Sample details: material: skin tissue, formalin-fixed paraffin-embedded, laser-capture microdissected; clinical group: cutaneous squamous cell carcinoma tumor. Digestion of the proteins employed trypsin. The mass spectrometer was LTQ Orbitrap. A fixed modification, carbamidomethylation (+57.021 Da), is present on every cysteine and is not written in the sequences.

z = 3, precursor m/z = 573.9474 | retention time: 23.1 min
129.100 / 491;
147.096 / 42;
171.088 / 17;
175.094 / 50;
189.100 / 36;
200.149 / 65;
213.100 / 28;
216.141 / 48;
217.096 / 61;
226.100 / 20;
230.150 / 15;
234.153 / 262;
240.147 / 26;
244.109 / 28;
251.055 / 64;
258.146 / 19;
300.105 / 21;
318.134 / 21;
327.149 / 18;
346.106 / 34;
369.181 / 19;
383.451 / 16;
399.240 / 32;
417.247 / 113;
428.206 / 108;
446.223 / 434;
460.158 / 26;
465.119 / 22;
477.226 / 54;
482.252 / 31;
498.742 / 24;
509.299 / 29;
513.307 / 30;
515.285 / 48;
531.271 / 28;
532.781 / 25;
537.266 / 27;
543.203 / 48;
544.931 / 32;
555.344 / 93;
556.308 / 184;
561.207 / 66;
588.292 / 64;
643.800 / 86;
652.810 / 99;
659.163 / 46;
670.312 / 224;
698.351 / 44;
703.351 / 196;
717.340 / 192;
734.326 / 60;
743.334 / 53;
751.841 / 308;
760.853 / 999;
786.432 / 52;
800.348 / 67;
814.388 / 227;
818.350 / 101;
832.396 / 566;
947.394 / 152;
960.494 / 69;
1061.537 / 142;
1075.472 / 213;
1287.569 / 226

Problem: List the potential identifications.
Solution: AKSEENTKEEKPDSK 0.99

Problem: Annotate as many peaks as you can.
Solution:
y4: 446.223
y6: 703.351
y7: 832.396
y8: 960.494
y9: 1061.537
y9(2+): 531.271
y10(2+): 588.292
y11(2+): 652.810
y12(2+): 717.340
y13(2+): 760.853
y1-H2O: 129.100
y4-H2O: 428.206
y5-H2O: 556.308
y7-H2O: 814.388
y11-NH3: 1287.569
y11-H2O(2+): 643.800
y13-H2O(2+): 751.841
int(TK): 230.150

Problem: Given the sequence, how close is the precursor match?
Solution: The calculated m/z comes out at 573.9514, for an error of -6.9 ppm.

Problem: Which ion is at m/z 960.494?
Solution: m/z 960.494 represents y8, namely the last 8 residues (KEEKPDSK), charge 1+.

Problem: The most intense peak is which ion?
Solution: The peak at m/z 760.853 is the ion y13(2+), which here means the last 13 residues (SEENTKEEKPDSK), charge 2+.